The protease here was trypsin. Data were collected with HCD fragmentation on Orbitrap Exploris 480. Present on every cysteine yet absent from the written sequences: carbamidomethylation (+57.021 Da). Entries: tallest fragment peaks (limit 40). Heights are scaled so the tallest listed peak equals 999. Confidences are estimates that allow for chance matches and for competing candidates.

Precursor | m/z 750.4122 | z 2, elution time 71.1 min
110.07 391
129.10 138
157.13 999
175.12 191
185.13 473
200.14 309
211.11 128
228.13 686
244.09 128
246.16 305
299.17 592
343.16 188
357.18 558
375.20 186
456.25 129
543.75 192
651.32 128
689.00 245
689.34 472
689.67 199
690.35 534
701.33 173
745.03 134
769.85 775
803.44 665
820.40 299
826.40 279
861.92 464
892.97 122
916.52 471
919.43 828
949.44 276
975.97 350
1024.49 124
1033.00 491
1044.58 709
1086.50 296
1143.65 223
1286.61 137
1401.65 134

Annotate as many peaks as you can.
[(175.12, "y1"), (200.14, "a2"), (211.11, "b2-NH3"), (228.13, "b2"), (343.16, "int NEV"), (357.18, "b3"), (456.25, "b4"), (690.35, "y6"), (803.44, "y7"), (916.52, "y8"), (1044.58, "y9"), (1143.65, "y10")]

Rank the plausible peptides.
LNEVQILSNNISR (99%)
Likely also present: ALNLDAIHDTVHEMAKDEAR (3+, m/z 750.37): b2 185.13, y2 246.16, b3 299.17, y3 375.20, y7 820.40, y8 949.44, y9 1086.50, y11 1286.61, y12 1401.65